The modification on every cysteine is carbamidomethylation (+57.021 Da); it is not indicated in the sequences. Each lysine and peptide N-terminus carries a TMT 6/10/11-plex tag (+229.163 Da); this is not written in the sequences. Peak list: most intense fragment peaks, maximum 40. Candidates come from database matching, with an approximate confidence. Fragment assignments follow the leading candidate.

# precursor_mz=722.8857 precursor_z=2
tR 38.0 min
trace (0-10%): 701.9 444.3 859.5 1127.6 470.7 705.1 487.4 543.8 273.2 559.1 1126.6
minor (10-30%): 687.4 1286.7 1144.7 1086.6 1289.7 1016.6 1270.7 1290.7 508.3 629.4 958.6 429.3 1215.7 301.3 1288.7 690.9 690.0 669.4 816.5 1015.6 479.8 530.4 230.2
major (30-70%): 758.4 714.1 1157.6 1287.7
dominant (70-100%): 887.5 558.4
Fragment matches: 487.4 y5 | 687.4 y7 | 816.5 y8 | 887.5 y9 | 444.3 y9++ | 1016.6 y10 | 1144.7 y11 | 301.3 b1 | 429.3 b2 | 629.4 b4 | 758.4 b5 | 958.6 b7 | 1015.6 b8 | 1086.6 b9 | 1157.6 b10 | 1270.7 b11 | 669.4 y7-H2O | 1126.6 y11-H2O | 1127.6 y11-NH3 | 273.2 a1 | 530.4 a3 | 859.5 a6 | 558.4 y6 or b3 | 714.1 precursor-H2O++
Putative IDs:
* AQEAEEAGAALR	99%
Elemental formula: C57[13C]4H102N17[15N]O22; Theoretical neutral mass: 1443.7521 Da; Explained intensity: 71%; Cleavages seen: 10 of 11; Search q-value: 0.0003; Source protein: Arf-GAP with coiled-coil, ANK repeat and PH domain-containing protein 1 (ACAP1, Q15027); Residues: 149-160; Organism: Homo sapiens; Observed mass: 1443.757 Da; Order taken from the database: E6-A7

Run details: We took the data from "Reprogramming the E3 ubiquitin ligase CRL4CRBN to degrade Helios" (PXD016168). Species of origin: Homo sapiens. Recorded for this sample: run type: fraction series; strain: Jurkat; material: cells; health: T-cell acute lymphoblastic leukemia cell line; time: 4 hours; tmt channels: vehicle (DMSO) x3, ALV1 1 µM, ALV2 1 µM; fraction: 23. Digestion enzyme: trypsin. Fragmentation: CID; instrument: Orbitrap Fusion Lumos. Fragments were measured at unit resolution, so match them within 0.5 m/z.